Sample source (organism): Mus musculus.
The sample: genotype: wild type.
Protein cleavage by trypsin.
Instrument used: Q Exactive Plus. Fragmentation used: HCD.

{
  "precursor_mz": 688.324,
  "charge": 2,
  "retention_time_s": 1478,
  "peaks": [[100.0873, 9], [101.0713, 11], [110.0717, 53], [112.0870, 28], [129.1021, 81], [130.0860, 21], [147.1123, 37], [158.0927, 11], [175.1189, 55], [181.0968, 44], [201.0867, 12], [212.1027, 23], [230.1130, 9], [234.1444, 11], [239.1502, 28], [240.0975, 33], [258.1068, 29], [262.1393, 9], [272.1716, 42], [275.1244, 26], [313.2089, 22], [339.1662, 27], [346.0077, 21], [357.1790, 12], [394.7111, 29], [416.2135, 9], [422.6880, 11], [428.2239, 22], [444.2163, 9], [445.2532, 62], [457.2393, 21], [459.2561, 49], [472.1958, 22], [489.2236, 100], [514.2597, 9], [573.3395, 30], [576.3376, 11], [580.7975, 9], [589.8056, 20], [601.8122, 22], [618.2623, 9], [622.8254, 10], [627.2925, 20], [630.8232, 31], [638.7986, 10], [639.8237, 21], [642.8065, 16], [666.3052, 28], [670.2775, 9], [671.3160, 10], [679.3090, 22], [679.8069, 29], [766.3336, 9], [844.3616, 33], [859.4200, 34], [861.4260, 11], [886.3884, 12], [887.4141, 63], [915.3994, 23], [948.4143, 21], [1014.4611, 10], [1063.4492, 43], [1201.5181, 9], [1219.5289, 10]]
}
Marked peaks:
- y1 +R, 175.12
- y4 +PC(cam)G, 489.22
- y5 +E, 618.26
- y8 +TTQ, 948.41
- y9 +D, 1063.45
- y10 +R, 1219.53
- b3 +(cam)-VRD, 428.22
- b7, 887.41
- b7^2+, 444.22
- b10 +PC(cam)G, 1201.52
- y1-17, 158.09
- y4-17, 472.20
- a1, 129.10
- a7, 859.42
- p-18^2+, 679.31
- p-17^2+, 679.81
- Imm-Q, 101.07
- Imm-R-17, 112.09
Putative peptide: (cam)-VRDTTQEPC(cam)GR
Probability correct: 0.55